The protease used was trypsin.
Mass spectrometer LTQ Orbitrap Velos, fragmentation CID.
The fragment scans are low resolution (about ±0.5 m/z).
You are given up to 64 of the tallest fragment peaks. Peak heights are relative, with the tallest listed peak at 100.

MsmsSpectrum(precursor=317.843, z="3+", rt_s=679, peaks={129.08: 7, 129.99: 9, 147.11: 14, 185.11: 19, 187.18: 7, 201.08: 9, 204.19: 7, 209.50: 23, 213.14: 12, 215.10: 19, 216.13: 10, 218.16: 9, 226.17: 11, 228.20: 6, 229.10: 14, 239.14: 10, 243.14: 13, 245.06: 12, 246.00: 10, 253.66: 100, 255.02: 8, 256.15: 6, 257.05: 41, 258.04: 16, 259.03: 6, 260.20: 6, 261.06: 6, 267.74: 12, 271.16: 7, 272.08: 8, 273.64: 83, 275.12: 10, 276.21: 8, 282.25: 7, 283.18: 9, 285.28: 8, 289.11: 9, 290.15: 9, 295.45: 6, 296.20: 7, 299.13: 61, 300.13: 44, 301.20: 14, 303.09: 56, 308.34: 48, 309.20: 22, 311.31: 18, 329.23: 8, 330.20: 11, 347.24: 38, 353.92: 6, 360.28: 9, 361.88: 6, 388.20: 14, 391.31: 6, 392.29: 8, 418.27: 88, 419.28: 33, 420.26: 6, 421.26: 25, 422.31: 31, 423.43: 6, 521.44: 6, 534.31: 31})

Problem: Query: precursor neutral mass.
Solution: M = (m/z − 1.00728) × 3 = 950.507 Da.

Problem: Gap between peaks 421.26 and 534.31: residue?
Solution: The gap equals 113.05 and corresponds to leucine or isoleucine (L/I), which has a residue mass of 113.08.

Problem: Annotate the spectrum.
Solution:
| m/z | ion |
|---|---|
| 147.11 | y1 |
| 218.16 | y2 |
| 347.24 | y3 |
| 418.27 | y4 |
| 421.26 | b3 |
| 534.31 | b4 |
| 267.74 | b4^2 |
| 303.09 | b5^2 |
| 129.08 | y1-H2O |
| 329.23 | y3-H2O |
| 330.20 | y3-NH3 |
| 419.28 | y4 isotope |

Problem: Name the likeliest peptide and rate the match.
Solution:
* KEYIAEAK, probability 0.99